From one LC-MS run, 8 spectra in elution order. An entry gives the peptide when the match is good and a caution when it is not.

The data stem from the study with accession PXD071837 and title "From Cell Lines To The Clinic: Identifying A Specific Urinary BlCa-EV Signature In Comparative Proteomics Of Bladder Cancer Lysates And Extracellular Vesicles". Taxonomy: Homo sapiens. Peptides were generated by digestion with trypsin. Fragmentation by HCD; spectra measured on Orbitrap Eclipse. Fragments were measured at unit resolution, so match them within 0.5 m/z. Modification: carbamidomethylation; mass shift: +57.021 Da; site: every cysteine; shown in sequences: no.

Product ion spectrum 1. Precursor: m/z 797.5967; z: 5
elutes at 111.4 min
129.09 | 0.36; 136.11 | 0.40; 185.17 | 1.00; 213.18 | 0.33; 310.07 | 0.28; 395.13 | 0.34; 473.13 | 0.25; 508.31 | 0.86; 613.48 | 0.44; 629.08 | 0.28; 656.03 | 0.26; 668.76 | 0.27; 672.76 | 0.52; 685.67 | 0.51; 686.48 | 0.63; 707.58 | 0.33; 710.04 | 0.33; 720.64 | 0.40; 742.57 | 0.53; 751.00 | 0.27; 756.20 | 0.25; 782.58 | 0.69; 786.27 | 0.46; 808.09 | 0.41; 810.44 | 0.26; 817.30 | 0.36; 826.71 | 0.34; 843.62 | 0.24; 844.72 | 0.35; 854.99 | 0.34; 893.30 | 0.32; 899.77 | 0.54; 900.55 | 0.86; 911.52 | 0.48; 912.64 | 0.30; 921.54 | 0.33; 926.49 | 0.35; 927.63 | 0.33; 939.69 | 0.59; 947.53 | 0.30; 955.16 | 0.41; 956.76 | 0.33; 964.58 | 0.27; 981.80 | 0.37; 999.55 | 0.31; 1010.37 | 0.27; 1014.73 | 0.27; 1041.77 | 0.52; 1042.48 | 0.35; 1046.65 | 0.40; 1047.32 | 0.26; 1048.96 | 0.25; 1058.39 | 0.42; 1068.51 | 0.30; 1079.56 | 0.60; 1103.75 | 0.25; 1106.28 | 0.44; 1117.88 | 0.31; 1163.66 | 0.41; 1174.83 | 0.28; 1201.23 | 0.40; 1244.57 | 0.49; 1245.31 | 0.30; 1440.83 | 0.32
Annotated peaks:
m/z 136.11: imm. Y
m/z 185.17: a2
m/z 213.18: b2
m/z 310.07: y2
m/z 508.31: y4
m/z 786.27: y6
m/z 899.77: y7
m/z 926.49: b9
m/z 1014.73: y8
m/z 1041.77: y17++
m/z 1106.28: y18++
m/z 1244.57: y20++
Assignment: VLQN[Deamidated]GGDKLETMPLYLEDDIRPDIKDDIYDPTYK
Assignment confidence: 0.80

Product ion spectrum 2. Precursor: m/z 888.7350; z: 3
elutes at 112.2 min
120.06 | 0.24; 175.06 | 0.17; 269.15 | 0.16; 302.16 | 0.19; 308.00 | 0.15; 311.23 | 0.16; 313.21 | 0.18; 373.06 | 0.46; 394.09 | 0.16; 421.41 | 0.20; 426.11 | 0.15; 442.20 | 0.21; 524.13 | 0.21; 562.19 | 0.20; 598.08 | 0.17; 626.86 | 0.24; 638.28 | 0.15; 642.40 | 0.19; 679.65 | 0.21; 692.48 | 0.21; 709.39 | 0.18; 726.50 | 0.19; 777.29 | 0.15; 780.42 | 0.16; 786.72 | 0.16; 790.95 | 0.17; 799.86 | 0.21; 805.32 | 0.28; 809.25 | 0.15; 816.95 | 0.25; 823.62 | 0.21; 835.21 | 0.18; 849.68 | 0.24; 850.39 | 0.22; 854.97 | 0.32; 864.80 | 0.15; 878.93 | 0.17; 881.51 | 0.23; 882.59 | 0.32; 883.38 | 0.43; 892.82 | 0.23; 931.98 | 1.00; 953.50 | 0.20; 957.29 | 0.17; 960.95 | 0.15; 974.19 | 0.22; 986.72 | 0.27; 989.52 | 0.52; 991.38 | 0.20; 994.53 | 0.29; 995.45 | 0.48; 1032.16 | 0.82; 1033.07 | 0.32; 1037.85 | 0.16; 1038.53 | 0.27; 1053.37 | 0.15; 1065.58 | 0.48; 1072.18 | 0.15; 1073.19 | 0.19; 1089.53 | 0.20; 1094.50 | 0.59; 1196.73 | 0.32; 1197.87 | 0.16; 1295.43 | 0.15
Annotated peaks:
m/z 120.06: imm. F
m/z 175.06: y1
m/z 442.20: b4
m/z 524.13: y4
m/z 598.08: b6
m/z 780.42: b8-H2O
m/z 881.51: y7
m/z 892.82: b18++
m/z 957.29: b19++
m/z 994.53: y8
m/z 1065.58: y9
m/z 1196.73: y10
m/z 1197.87: y10 13C
Assignment: GSHCGVSIGEDGPSQMALEDLAMFR
Assignment confidence: 0.90
Modifications: only the fixed ones; Calculated monoisotopic mass: 2663.1778 Da; Bond coverage: 9 of 24

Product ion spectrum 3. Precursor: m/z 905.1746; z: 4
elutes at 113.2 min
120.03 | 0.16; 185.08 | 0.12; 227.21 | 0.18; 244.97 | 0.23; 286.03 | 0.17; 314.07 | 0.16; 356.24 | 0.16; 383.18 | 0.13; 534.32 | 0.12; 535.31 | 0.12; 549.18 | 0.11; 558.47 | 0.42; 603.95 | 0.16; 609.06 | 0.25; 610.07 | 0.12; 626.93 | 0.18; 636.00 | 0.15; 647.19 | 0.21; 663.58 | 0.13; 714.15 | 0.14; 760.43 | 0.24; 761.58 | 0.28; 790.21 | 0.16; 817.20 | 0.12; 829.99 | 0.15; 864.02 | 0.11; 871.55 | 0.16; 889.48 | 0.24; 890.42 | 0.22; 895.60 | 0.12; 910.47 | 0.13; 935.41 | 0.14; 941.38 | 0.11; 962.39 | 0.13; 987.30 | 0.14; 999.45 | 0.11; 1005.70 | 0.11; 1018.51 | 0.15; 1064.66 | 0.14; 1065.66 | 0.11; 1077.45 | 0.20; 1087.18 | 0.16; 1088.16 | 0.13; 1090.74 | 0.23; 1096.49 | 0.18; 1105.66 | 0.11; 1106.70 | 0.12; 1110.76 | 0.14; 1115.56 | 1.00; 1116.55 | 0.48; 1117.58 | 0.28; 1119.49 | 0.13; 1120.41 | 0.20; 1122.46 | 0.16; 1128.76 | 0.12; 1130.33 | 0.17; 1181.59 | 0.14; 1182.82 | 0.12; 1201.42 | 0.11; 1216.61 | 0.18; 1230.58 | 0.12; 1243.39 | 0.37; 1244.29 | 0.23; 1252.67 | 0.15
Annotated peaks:
m/z 120.03: imm. F
m/z 244.97: b2
m/z 314.07: b3-H2O
m/z 534.32: y4
m/z 558.47: y9++
m/z 760.43: y6
m/z 889.48: y7
m/z 910.47: b26+++ or y24+++
m/z 987.30: b10-H2O
m/z 1018.51: y8
m/z 1077.45: b21++
m/z 1096.49: y30+++
m/z 1115.56: y9
m/z 1116.55: y9 13C
m/z 1181.59: y20++
m/z 1216.61: y10
m/z 1230.58: y21++
m/z 1243.39: b24-H2O++ or b24-NH3++
Assignment: EDSPSESTGN[Deamidated]GPPHLAHPNLDTFTPEELLQQMK
Assignment confidence: 0.85
Also possible: EDSPSESTGNGPPHLAHPN[Deamidated]LDTFTPEELLQQMK, 0.10
Positional isomers that this scan does not fully resolve.
Modifications: deamidation on N10; Calculated monoisotopic mass: 3616.6628 Da; Bond coverage: 11 of 32

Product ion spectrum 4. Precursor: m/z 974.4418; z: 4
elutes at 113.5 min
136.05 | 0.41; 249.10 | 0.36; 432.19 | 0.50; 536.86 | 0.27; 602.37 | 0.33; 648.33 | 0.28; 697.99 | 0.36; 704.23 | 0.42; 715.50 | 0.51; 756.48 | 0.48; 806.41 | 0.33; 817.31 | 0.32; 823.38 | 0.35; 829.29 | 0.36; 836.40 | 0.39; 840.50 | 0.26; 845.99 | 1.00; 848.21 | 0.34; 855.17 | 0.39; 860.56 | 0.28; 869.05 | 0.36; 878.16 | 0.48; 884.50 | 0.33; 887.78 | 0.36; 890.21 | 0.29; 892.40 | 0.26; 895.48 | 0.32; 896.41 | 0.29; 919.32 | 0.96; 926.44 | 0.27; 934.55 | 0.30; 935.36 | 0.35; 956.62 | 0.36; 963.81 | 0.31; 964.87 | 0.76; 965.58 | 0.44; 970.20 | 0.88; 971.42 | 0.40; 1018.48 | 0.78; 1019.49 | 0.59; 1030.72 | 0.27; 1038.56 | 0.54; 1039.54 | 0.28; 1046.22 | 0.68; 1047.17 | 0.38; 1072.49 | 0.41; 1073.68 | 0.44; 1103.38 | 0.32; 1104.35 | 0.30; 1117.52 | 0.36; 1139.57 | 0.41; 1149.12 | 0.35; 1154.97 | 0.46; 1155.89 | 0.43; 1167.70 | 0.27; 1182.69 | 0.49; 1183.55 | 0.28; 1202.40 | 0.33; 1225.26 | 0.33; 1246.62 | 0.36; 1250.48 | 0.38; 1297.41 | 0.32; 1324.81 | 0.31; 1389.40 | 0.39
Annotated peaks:
m/z 136.05: imm. Y
m/z 432.19: y4
m/z 536.86: y9++
m/z 697.99: y18+++
m/z 806.41: y7
m/z 919.32: b8
m/z 926.44: y24+++
m/z 935.36: y8
m/z 964.87: y17++
m/z 1018.48: b9
m/z 1019.49: b9 13C
m/z 1046.22: y18++
m/z 1072.49: y9
m/z 1117.52: b10
m/z 1154.97: b30+++
m/z 1324.81: y23++
m/z 1389.40: y24++
Assignment: RDDSNESDVVESLDEIYHTGTFAQIHEMQDLGDK with an M+1 precursor
Assignment confidence: 0.65
Also possible: RDDSNESDVVESLDEIYHTGTFAQ[Deamidated]IHEMQDLGDK, 0.20
The 1 Da shift has two readings: isotope or deamidation.

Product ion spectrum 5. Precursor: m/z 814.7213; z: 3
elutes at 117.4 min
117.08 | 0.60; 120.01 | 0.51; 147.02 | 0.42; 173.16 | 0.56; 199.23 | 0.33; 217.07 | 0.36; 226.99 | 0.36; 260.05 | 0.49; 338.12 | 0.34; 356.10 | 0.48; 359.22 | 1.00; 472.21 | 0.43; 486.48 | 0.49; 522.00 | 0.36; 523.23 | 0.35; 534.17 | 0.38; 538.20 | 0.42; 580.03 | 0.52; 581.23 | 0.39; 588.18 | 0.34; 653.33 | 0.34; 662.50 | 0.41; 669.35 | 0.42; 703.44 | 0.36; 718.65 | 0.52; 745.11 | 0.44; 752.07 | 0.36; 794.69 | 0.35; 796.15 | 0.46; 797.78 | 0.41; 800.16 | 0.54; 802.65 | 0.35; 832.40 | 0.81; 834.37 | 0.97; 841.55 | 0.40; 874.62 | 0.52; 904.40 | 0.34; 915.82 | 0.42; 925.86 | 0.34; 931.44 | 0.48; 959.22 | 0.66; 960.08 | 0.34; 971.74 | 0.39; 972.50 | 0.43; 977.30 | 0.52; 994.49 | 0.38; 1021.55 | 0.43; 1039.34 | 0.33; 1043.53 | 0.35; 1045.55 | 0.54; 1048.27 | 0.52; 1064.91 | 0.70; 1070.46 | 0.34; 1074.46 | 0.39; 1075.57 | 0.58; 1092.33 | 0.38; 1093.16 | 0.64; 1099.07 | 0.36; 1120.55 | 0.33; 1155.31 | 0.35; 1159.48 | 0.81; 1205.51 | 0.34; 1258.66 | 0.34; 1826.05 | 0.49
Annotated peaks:
m/z 147.02: y1
m/z 841.55: y15++
m/z 931.44: b8
m/z 1039.34: y9
Assignment: KLQM[Oxidation]ENNGWVSVTNKDTMDSK with an M+1 precursor
Assignment confidence: 0.40

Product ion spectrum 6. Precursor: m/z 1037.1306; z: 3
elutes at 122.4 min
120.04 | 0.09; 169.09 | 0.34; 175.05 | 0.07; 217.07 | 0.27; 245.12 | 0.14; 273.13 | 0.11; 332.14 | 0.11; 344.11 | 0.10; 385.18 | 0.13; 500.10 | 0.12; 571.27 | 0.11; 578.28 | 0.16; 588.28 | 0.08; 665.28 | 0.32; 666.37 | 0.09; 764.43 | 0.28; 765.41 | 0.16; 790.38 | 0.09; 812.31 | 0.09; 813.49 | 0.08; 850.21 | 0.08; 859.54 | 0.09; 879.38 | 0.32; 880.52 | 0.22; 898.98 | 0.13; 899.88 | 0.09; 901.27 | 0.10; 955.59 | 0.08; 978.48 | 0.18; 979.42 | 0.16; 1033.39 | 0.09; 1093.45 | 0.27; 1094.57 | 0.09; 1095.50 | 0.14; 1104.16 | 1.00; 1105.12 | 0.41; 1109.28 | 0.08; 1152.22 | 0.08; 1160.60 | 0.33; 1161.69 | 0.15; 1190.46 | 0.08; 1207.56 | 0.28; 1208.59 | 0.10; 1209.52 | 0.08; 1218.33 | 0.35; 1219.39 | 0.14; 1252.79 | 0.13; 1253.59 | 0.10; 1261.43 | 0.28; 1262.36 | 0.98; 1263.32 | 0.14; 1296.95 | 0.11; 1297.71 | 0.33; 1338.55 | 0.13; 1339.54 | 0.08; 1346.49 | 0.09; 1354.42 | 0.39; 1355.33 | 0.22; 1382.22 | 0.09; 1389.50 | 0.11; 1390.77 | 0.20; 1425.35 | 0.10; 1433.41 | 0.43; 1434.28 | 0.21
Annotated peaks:
m/z 120.04: imm. F
m/z 175.05: y1
m/z 217.07: a2
m/z 245.12: b2
m/z 332.14: b3
m/z 385.18: b4-H2O
m/z 571.27: b6-NH3
m/z 578.28: y5
m/z 588.28: b6
m/z 665.28: y6
m/z 666.37: y6 13C
m/z 764.43: y7
m/z 765.41: y7 13C
m/z 790.38: b8
m/z 879.38: y8
m/z 880.52: y8 13C
m/z 898.98: y15++
m/z 955.59: y16++
m/z 978.48: y9
m/z 1093.45: y10
m/z 1094.57: y10 13C
m/z 1104.16: y19++
m/z 1160.60: y20++
m/z 1190.46: y11-NH3
m/z 1207.56: y11
m/z 1208.59: y11 13C
m/z 1218.33: y21++
m/z 1252.79: y22-H2O++
m/z 1261.43: y22++
m/z 1296.95: y23++
m/z 1338.55: y12
m/z 1339.54: y12 13C
m/z 1354.42: y24++
m/z 1389.50: y25++
m/z 1433.41: y26++
Assignment: LMSANASDLPLSIECFMNDVDVSGTMNR plus a sodium ion in place of a proton (+21.982 Da), site not determined
Assignment confidence: 0.90

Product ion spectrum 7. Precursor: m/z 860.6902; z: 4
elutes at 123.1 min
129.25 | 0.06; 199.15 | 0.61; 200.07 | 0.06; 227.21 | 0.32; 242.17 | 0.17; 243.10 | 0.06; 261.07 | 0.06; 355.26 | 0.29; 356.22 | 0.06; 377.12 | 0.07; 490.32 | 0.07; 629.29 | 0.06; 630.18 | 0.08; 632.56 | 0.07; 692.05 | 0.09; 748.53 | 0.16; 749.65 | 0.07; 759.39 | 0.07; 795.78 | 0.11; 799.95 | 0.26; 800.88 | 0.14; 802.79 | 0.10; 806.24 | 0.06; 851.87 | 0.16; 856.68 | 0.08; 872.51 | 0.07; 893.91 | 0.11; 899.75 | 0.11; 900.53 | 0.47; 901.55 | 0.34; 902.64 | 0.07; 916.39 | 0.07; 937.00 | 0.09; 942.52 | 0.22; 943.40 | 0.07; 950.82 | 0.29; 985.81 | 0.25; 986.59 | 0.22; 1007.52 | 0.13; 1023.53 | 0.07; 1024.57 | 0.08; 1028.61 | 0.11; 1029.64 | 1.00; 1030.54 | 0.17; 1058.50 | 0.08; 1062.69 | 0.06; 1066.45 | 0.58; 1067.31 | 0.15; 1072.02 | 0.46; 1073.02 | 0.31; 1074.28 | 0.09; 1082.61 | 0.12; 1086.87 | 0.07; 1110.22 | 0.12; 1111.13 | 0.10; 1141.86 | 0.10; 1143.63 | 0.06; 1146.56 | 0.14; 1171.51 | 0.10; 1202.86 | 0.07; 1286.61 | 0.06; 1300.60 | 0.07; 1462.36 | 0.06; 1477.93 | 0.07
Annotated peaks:
m/z 129.25: y1-H2O
m/z 199.15: a2
m/z 227.21: b2
m/z 355.26: b3
m/z 356.22: b3 13C
m/z 377.12: y3
m/z 490.32: y4
m/z 692.05: y12++
m/z 748.53: y13++
m/z 806.24: y14++
m/z 899.75: y22+++
m/z 900.53: y8
m/z 901.55: y8 13C
m/z 950.82: y16++
m/z 985.81: y24+++
m/z 1007.52: y17++
m/z 1028.61: y9
m/z 1029.64: b16++
m/z 1058.50: b8
m/z 1072.02: y26+++
m/z 1141.86: y10
m/z 1143.63: a9
m/z 1171.51: b9
Assignment: ILQMEEEYIQQLCEDIIQLKPDVVITEK with a sodium ion in place of a proton (+21.982 Da); the site is not settled
Assignment confidence: 0.90

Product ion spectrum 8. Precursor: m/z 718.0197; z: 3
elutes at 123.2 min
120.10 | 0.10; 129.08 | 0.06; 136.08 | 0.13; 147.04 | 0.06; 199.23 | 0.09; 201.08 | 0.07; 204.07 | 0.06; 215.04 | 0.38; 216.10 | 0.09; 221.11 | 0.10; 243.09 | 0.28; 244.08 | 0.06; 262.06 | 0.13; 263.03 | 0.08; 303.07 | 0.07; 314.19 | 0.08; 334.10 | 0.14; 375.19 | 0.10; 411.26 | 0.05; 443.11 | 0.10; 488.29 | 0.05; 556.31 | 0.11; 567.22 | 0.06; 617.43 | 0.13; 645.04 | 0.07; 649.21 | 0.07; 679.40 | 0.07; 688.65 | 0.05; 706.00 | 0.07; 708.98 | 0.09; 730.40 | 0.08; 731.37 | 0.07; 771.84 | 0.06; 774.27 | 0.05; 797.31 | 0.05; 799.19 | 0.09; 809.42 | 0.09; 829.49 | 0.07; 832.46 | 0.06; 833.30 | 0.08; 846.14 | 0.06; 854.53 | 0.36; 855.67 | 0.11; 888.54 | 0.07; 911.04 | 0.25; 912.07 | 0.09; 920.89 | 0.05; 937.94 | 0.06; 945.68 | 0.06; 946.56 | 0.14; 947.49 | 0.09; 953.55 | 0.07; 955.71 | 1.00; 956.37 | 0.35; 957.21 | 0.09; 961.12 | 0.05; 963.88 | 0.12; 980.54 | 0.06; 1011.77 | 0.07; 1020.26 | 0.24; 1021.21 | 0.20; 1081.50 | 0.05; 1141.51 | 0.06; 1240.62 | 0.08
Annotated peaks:
m/z 129.08: y1-H2O
m/z 147.04: y1
m/z 215.04: a2
m/z 243.09: b2
m/z 262.06: y2
m/z 314.19: b3
m/z 375.19: y3
m/z 443.11: b4
m/z 488.29: y4
m/z 556.31: b5
m/z 617.43: y5
m/z 730.40: y6
m/z 799.19: b7 or y13++
m/z 829.49: y7
m/z 833.30: b14++
m/z 911.04: y15-H2O++
m/z 955.71: y16++
m/z 1020.26: y17++
m/z 1240.62: y10
Assignment: IEAELQDICNDVLELLDK with a sodium ion in place of a proton (+21.982 Da) (unlocalised)
Assignment confidence: 0.90